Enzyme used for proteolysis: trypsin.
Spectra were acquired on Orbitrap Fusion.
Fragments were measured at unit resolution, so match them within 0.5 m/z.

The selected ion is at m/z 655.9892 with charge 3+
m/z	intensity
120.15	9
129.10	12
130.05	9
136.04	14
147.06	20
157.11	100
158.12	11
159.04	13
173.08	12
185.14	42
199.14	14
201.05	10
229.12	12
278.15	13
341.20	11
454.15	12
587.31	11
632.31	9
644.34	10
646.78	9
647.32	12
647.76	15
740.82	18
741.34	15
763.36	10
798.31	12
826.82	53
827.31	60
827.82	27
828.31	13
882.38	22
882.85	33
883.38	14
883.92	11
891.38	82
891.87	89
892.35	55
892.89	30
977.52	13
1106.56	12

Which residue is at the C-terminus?
Lysine (K)

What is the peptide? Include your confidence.
ALEGDSTWESKIEELMK
Match probability: 99%

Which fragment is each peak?
y1-H2O (129.10), y1 (147.06), a2 (157.11), imm W (159.04), b2 (185.14), y2 (278.15), y5-NH3 or y16^3+ (632.31), y10^2+ (647.32), y12^2+ (740.82), y13^2+ (798.31), y14^2+ (827.31), y15-H2O^2+ (882.38), y15^2+ (891.87), y8 (977.52), y9 (1106.56)

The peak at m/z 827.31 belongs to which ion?
That's y14^2+ at m/z 827.31, in other words the last 14 residues (GDSTWESKIEELMK), charge 2+.